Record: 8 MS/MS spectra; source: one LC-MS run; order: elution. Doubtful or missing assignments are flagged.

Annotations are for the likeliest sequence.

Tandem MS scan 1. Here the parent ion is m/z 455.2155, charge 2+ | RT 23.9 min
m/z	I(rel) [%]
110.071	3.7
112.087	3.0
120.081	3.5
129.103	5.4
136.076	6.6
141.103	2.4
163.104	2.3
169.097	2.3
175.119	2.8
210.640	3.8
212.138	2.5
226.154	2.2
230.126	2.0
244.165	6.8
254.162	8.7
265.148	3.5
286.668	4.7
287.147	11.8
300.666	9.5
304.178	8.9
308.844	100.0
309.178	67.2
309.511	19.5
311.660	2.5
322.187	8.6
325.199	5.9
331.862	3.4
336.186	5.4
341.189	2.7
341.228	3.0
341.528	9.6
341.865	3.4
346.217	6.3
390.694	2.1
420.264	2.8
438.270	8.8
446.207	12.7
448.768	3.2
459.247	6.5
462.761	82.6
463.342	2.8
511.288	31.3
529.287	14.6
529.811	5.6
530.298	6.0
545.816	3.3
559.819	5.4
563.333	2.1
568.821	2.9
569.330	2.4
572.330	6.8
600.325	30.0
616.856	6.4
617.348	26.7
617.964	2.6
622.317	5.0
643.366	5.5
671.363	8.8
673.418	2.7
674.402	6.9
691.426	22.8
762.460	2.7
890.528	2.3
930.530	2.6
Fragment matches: 175.119 y1; 322.187 y2; 459.247 y3; 622.317 y4; 311.660 y4²⁺; 390.694 y6²⁺; 304.178 y2-H2O; 446.207 prec-H2O²⁺; 110.071 H immonium; 112.087 R-NH3 immonium; 120.081 F immonium; 136.076 Y immonium
First choice: EGTYHFR (likely)

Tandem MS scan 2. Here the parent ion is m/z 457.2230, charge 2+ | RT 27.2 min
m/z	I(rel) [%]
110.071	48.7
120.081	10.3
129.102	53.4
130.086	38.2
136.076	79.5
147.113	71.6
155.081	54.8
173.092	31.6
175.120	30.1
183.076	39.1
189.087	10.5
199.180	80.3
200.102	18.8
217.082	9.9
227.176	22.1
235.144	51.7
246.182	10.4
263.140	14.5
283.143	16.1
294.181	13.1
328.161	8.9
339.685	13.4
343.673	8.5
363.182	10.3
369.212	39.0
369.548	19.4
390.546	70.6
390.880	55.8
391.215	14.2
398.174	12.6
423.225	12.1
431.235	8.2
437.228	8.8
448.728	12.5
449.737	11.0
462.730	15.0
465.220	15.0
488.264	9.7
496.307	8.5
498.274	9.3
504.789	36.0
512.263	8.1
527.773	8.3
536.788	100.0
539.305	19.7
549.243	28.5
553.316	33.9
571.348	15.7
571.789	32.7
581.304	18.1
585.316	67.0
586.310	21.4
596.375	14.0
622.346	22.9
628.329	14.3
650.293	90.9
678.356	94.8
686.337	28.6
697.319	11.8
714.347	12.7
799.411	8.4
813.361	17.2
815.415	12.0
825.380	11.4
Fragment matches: 147.113 y1; 423.225 y3; 714.347 y5; 200.102 b2; 328.161 b3; 129.102 y1-H2O; 130.086 y1-NH3; 697.319 y5-NH3; 825.380 y6-NH3; 183.076 b2-NH3; 120.081 F immonium; 136.076 Y immonium
First choice: AQQYFEK (possible)

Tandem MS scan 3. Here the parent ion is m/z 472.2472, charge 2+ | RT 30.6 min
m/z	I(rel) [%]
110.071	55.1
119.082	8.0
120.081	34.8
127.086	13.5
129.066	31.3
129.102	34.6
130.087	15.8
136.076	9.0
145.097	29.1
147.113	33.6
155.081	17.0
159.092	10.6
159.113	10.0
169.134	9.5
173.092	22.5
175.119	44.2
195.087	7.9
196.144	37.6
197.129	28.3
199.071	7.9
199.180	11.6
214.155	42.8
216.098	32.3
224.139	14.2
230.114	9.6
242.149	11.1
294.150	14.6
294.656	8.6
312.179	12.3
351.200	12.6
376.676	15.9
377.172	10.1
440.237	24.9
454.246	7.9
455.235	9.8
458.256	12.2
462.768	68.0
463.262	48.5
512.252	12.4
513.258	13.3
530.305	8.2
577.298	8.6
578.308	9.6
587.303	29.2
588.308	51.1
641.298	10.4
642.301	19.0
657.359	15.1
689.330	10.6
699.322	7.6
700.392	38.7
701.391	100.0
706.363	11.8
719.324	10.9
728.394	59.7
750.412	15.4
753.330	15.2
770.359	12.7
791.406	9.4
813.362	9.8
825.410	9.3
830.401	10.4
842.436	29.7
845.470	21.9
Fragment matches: 147.113 y1; 657.359 y7; 728.394 y8; 129.066 b2; 216.098 b3; 129.102 y1-H2O; 130.087 y1-NH3
First choice: GASAASSPAPK (possible)

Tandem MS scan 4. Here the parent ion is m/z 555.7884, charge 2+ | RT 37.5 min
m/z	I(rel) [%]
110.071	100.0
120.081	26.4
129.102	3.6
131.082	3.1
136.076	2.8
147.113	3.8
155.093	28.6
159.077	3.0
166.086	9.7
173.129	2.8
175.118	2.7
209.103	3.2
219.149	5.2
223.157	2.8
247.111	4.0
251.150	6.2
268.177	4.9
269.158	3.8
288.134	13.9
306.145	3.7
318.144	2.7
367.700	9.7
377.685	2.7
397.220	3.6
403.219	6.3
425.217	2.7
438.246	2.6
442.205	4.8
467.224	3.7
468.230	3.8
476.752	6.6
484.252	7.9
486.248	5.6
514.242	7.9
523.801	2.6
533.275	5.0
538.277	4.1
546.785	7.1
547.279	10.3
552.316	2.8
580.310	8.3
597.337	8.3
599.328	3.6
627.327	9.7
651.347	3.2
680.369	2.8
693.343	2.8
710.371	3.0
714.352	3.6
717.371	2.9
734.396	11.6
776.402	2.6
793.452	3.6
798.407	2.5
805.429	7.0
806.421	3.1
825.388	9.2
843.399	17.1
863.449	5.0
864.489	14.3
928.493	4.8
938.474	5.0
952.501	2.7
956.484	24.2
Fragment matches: no ion series assigned
First choice: unknown

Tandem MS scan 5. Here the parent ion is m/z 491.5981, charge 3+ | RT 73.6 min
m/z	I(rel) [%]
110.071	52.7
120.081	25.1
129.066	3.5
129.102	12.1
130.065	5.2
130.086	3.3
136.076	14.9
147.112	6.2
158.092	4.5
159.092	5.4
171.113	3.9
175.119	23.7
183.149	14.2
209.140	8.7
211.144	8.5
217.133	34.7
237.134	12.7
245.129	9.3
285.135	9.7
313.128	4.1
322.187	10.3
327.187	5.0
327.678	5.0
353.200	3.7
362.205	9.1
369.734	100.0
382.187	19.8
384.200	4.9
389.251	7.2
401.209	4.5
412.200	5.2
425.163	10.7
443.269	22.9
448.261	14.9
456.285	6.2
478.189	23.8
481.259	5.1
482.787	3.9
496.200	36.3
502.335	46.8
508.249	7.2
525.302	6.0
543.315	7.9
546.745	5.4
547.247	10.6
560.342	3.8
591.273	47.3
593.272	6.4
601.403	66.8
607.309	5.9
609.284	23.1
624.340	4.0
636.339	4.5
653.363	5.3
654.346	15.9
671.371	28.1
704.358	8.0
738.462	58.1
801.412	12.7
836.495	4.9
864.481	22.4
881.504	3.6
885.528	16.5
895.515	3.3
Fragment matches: no ion series assigned
First choice: none found

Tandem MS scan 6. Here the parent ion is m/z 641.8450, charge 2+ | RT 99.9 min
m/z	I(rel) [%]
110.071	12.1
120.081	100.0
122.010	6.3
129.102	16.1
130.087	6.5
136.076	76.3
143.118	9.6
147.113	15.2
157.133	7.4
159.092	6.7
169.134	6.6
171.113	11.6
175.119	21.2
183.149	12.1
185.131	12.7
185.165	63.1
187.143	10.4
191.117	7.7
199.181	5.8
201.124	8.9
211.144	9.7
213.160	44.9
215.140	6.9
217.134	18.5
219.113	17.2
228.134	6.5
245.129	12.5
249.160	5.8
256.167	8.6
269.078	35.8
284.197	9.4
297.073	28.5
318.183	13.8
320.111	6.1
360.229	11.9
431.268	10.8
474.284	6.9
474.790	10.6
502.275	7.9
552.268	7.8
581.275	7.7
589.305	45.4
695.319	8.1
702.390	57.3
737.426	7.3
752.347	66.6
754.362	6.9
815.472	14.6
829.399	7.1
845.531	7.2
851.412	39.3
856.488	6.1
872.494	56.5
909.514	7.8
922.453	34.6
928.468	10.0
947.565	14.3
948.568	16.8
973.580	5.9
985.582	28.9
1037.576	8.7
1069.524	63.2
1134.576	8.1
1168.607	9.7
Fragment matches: 147.113 y1; 829.399 y7; 928.468 y8; 185.131 b2; 256.167 b3; 129.102 y1-H2O; 130.087 y1-NH3; 157.133 a2; 136.076 Y immonium
First choice: LAAVVC(+45.99)LGSLYK (possible)

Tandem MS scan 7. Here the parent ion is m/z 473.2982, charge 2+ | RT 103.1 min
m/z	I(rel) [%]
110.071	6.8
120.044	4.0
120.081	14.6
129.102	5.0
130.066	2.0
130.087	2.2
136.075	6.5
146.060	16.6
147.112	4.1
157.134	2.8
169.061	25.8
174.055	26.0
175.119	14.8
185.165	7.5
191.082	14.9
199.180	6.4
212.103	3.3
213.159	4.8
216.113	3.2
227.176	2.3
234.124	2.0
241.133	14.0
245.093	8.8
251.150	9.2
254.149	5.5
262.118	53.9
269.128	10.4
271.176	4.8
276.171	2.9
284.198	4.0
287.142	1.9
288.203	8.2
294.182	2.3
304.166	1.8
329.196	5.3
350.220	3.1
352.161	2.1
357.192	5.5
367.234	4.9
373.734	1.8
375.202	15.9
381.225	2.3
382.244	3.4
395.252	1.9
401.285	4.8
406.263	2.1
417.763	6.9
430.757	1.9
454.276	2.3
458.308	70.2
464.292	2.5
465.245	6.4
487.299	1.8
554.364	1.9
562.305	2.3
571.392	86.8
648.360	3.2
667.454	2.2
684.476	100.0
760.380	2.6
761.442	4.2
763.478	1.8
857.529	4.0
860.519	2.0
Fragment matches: 175.119 y1; 288.203 y2; 458.308 y4; 571.392 y5; 684.476 y6; 262.118 b3; 375.202 b4; 271.176 y2-NH3; 554.364 y5-NH3; 667.454 y6-NH3; 357.192 b4-H2O; 234.124 a3; 464.292 prec-H2O²⁺; 199.180 int. II-CO; 227.176 int. II; 284.198 int. GII; 120.081 F immonium
First choice: FGGIILGLR (unlikely)

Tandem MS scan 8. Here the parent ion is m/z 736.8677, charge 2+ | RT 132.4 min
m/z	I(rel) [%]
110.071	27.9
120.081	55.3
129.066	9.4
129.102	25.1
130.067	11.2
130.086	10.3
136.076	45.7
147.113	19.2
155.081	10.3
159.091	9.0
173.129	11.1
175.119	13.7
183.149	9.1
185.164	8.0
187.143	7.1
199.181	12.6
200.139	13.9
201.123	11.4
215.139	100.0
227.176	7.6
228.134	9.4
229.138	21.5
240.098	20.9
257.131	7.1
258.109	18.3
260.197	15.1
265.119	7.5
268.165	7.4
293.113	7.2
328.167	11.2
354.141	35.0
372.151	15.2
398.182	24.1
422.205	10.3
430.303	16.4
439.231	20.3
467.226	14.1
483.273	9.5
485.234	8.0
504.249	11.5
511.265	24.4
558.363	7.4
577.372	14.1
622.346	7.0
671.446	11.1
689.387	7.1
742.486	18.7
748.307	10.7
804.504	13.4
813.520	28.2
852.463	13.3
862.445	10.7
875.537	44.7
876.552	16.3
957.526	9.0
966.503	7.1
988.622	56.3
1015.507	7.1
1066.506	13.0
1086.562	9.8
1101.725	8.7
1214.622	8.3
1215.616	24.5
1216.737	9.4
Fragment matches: no ion series assigned
First choice: unidentified
Some peaks fit a peptide that may have been co-isolated: EQNILAQVFGILK/2 at m/z 736.93, with 147.113 y1; 258.109 b2; 260.197 y2; 372.151 b3; 430.303 y4; 485.234 b4; 577.372 y5; 875.537 y8; 988.622 y9

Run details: Species: Rattus norvegicus. Sample details: strain: BXH6 recombinant inbred; material: liver; genotype: Tuft1 nonsense mutant. Peptides were generated by digestion with trypsin. Fragment spectra were generated by HCD and measured on Orbitrap Exploris 480.